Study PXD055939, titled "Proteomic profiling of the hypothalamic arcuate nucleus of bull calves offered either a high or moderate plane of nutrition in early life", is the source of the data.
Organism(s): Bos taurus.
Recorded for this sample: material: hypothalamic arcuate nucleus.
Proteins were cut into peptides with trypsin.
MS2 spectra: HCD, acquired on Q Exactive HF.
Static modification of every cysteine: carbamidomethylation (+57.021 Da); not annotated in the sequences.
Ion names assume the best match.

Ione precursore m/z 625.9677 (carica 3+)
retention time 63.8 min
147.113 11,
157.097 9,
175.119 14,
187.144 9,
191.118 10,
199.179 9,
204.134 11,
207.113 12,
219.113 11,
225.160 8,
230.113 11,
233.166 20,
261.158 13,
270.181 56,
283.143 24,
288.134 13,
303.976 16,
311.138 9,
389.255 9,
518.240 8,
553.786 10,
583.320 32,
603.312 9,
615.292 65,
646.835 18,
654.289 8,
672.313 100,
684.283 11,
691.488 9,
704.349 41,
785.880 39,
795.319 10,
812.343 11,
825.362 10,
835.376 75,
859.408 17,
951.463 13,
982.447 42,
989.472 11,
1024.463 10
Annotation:
175.12,y1+
583.32,y5+
553.79,y10++
646.84,y12++
704.35,y13++
785.88,y14++
859.41,y15++
288.13,b3-H2O+
Likeliest peptide: ASFYDSVSGLHEPPVDR
Reliability: confident
Elemental formula: C83H122N22O28
Error: +0.7 ppm
Backbone bonds with an ion: 7 of 16
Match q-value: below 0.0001
From protein: Nonmuscle myosin heavy chain B (Q27988)
Protein positions: 59-75
Taxon: Bos taurus